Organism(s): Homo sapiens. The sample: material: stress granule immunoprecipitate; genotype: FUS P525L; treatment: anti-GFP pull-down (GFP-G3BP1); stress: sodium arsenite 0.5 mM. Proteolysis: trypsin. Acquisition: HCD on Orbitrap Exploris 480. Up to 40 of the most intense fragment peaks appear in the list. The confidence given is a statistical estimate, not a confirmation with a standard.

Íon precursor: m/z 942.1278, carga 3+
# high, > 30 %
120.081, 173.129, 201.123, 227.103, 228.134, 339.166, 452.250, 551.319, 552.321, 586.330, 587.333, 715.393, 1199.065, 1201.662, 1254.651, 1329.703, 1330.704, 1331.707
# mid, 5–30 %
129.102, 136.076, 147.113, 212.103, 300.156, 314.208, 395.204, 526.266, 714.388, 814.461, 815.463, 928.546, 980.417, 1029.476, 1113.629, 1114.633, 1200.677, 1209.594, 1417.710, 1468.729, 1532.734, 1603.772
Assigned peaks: y1 +K (147.113), y11 (1254.651), y12 +Y (1417.710), y13 +D (1532.734), y14 +A (1603.772), y17++ +FC[Carbamidomethyl]F (1029.476), y20++ +PEI (1199.065), b2 +SL (201.123), b3 +I (314.208), y1-H2O (129.102), a2 (173.129), imm F (120.081), imm Y (136.076)
Rank 1: SLINPEIFC[Carbamidomethyl]FADYPC[Carbamidomethyl]HTVATDILK
Confidence: strong, 90%
Modified residues: carbamidomethylation on C9 and carbamidomethylation on C15
Molecular formula: C128H194N30O38S2
Calculated monoisotopic mass: 2823.3612 Da
Source protein: CCR4-NOT transcription complex subunit 1 (CNOT1, A5YKK6)
Protein positions: 412-435
Measured neutral mass: 2823.362 Da
Termini: one end was not made by the enzyme